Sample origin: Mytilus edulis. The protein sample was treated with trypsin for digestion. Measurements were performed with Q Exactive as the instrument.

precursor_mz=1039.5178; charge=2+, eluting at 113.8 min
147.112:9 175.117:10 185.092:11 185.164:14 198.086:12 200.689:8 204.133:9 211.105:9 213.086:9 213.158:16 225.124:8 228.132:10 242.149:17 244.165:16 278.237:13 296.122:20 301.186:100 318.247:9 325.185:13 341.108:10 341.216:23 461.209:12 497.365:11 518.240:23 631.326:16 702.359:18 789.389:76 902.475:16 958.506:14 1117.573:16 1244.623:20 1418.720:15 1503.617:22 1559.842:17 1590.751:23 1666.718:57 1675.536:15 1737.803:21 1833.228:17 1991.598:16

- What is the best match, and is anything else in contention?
  IVQFGDSSQDVISALGC(+57.02)PGK (confidence 99%)

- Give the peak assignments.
  y1 (147.11); y2 (204.13); y3 (301.19); y4 (461.21); y5 (518.24); y6 (631.33); y7 (702.36); y8 (789.39); y9 (902.48); y12 (1244.62); y16 (1590.75); y17 (1737.80); b2 (213.16); b3 (341.22); a2 (185.16); VQ internal (228.13); ALG internal (242.15)

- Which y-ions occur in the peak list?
  y1, y2, y3, y4, y5, y6, y7, y8, y9, y12, y16 and y17.